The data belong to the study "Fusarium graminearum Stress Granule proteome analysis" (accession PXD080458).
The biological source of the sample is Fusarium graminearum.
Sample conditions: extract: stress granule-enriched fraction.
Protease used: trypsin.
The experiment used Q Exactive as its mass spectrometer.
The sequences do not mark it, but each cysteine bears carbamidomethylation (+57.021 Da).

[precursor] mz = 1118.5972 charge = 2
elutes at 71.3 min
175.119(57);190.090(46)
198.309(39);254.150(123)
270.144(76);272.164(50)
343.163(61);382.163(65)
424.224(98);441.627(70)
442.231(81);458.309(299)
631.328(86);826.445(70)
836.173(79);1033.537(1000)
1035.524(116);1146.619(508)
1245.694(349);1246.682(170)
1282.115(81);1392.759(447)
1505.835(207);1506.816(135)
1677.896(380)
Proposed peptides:
  ATVSTVGDLFVLPYAEDIGLR | 0.90
Modifications: none | Formula: C102H162N24O32 | Calculated mass: 2235.1787 Da | Precursor mass error: +0.5 ppm | Share of listed intensity explained: 76% | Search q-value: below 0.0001 | Neutral mass: 2235.180 Da | Residues whose order the peaks leave open: A1-V3, S4-V6, G7-D8, P13-D17, I18-L20
Peak assignments:
175.119(57) [y1];190.090(46) [unknown]
198.309(39) [unknown];254.150(123) [b3-H2O]
270.144(76) [unknown];272.164(50) [b3]
343.163(61) [unknown];382.163(65) [unknown]
424.224(98) [unknown];441.627(70) [unknown]
442.231(81) [b5-H2O];458.309(299) [y4]
631.328(86) [unknown];826.445(70) [b9-H2O]
836.173(79) [unknown];1033.537(1000) [y9]
1035.524(116) [unknown];1146.619(508) [y10]
1245.694(349) [y11];1246.682(170) [unknown]
1282.115(81) [unknown];1392.759(447) [y12]
1505.835(207) [y13];1506.816(135) [unknown]
1677.896(380) [y15]